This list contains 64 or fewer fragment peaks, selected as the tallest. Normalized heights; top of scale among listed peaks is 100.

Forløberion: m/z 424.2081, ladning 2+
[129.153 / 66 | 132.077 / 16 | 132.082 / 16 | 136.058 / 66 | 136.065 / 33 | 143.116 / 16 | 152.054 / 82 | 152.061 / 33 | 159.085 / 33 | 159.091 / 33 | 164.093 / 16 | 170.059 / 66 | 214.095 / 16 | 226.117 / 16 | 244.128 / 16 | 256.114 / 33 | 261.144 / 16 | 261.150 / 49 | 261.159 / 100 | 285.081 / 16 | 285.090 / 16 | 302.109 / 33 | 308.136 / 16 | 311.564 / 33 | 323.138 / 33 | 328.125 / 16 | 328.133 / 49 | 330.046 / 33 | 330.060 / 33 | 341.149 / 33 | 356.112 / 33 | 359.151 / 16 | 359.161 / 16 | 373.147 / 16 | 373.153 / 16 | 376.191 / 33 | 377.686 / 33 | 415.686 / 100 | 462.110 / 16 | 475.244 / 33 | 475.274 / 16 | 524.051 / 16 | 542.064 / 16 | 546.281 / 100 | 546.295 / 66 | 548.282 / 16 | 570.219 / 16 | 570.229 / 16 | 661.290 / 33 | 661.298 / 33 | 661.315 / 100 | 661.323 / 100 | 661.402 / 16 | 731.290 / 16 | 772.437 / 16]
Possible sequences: {"WDAVDNK": 0.95}
Mods: none
Molecular formula: C37H54N10O13
Theoretical neutral mass: 846.3872 Da
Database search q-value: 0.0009
Source protein: Cyanobacterial aminoacyl-tRNA synthetase CAAD domain-containing protein (CHLRE_05g233950v5, A0A2K3DRS1)
Species: Chlamydomonas reinhardtii
Precursor neutral mass: 846.402 Da
Fragment ions: 261.159 y2; 415.686 prec-NH3++; 661.315 y6; 546.295 y5; 159.091 imm. W; 302.109 b2; 475.244 y4; 244.128 y2-NH3; 359.161 y3-NH3; 373.153 b3

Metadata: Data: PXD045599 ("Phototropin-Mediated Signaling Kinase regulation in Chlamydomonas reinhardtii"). Material from Chlamydomonas reinhardtii was analysed. Phosphoproteomics of Chlamydomonas reinhardtii wild type and phototropin mutant cells to find kinases in the phototropin signaling pathway. Cells were dark acclimated and then exposed to blue light. The protease here was trypsin. Run on TripleTOF 5600.